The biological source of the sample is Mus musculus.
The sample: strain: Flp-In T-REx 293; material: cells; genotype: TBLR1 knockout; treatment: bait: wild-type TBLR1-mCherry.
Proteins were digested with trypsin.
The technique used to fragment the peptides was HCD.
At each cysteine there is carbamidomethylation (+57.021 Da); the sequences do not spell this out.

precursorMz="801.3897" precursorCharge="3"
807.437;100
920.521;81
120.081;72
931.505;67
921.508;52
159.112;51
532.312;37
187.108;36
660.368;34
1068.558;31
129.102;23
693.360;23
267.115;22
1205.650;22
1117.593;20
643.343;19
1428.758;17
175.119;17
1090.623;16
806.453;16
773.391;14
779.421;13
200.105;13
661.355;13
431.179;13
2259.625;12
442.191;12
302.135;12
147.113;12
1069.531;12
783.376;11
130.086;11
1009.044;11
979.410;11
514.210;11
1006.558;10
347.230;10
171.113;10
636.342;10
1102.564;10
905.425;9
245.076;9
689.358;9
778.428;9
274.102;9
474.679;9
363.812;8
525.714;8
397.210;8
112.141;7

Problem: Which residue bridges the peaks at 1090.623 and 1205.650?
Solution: The difference is 115.027, which corresponds to aspartate (D), residue mass 115.027.

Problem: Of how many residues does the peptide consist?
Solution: A total of 22 residues.

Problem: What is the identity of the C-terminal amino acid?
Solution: Lysine, written K.

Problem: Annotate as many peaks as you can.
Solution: 120.081 (F immonium); 129.102 (y1-H2O); 130.086 (y1-NH3); 147.113 (y1); 159.112 (a2); 171.113 (int(GI)); 187.108 (b2); 200.105 (int(QA)); 245.076 (int(DE)); 302.135 (b3); 347.230 (y3); 431.179 (b4); 514.210 (b5-H2O); 532.312 (y5); 643.343 (y6-NH3); 660.368 (y6); 807.437 (y7); 920.521 (y8); 979.410 (b9); 1090.623 (y10); 1205.650 (y11)

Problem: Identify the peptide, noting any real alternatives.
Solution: SVDETTQAM(ox)AFDGIIFQGQSLK [99%]

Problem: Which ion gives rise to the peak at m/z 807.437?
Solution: You are looking at y7 at m/z 807.437, which corresponds to the last 7 residues (FQGQSLK), charge 1+.

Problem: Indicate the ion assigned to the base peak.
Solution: The peak at m/z 807.437 is y7: the last 7 residues (FQGQSLK), charge 1+.